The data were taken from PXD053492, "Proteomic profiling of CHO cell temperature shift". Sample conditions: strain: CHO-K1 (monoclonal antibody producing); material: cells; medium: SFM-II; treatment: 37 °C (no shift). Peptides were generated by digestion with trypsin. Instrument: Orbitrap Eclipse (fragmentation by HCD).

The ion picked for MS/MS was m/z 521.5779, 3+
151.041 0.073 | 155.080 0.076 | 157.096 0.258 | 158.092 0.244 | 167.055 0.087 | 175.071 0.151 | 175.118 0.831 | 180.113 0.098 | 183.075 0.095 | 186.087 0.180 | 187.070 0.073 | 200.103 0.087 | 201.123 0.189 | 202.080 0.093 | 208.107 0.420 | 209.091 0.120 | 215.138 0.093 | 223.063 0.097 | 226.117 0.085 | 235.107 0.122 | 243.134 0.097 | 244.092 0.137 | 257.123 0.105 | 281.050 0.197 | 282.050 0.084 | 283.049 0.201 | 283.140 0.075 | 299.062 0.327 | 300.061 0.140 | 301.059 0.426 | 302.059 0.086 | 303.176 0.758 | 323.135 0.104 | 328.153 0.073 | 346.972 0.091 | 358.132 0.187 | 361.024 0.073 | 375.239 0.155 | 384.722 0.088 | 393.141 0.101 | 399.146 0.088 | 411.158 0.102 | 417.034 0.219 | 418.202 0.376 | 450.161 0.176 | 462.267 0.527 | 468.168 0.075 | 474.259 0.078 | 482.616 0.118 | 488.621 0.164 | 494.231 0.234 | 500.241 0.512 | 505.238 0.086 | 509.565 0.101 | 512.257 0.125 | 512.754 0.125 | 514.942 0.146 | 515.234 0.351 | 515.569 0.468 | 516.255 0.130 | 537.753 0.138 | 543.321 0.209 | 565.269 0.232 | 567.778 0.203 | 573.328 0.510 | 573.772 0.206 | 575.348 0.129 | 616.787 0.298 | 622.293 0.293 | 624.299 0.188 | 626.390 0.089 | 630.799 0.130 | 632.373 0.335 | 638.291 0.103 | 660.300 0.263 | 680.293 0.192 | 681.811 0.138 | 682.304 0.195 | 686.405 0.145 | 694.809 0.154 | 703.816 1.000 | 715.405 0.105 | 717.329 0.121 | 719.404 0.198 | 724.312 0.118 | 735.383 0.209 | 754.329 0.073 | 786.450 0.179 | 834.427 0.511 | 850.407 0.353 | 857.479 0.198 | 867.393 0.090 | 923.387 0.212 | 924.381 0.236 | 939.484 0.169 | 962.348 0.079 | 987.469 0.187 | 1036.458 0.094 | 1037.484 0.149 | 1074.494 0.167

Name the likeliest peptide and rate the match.
GVSSSASHDISC[Carbamidomethyl]SLR, strong

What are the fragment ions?
175.118 [y1] | 375.239 [y3] | 622.293 [y5] | 735.383 [y6] | 850.407 [y7] | 987.469 [y8] | 494.231 [y8++] | 1074.494 [y9] | 537.753 [y9++] | 616.787 [y11++] | 660.300 [y12++] | 703.816 [y13++] | 157.096 [b2] | 694.809 [b14++] | 158.092 [y1-NH3] | 226.117 [b3-H2O] | 515.569 [precursor-H2O+++] | 411.158 [int(ASHD)]

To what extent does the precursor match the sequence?
Computed m/z 521.5791, giving -2.3 ppm error.

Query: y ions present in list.
y1, y3, y5, y6, y7, y8, y9, y11, y12 and y13.

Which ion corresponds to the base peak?
m/z 703.816 corresponds to y13++, i.e. the last 13 residues (SSSASHDISCSLR), charge 2+.

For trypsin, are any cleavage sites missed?
There are none.